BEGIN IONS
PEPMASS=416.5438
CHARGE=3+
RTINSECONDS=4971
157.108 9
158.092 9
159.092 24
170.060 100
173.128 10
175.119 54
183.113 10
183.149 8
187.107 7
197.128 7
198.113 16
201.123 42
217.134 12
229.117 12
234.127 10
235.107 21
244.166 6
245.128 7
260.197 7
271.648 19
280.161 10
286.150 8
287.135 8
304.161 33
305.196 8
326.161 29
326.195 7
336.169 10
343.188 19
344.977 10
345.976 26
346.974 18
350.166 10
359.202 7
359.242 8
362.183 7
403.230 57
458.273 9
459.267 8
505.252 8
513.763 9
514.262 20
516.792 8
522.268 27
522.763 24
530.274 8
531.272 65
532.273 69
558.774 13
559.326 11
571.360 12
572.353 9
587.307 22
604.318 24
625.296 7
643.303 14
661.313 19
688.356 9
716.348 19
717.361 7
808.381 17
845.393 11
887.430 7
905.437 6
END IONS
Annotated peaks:
- 157.108: y1-H2O
- 158.092: y1-NH3
- 159.092: imm. W
- 175.119: y1
- 201.123: int. EV-CO
- 217.134: int. PF-CO
- 229.117: int. EV
- 245.128: int. PF
- 286.150: y2-H2O
- 287.135: y2-NH3
- 304.161: y2
- 326.161: b2-NH3
- 343.188: b2
- 350.166: b5-NH3 2+
- 403.230: y3
- 514.262: y4-H2O
- 522.268: y8-H2O 2+
- 522.763: y8-NH3 2+
- 530.274: int. RPFE
- 531.272: y8 2+
- 532.273: y4
- 587.307: b4
- 643.303: y5-H2O
- 661.313: y5
- 688.356: a5
- 716.348: b5
- 808.381: y6
- 845.393: b6
- 887.430: y7-H2O
- 905.437: y7
Matches:
1) WRPFEEVER - 0.99
Formula: C57H82N16O16
Bonds covered: 8 of 8
Species: Aquifex aeolicus
Precursor neutral mass: 1246.610 Da

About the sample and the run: The sample was obtained from Aquifex aeolicus. Protease: trypsin. The instrument was Q Exactive, and the fragmentation method was HCD.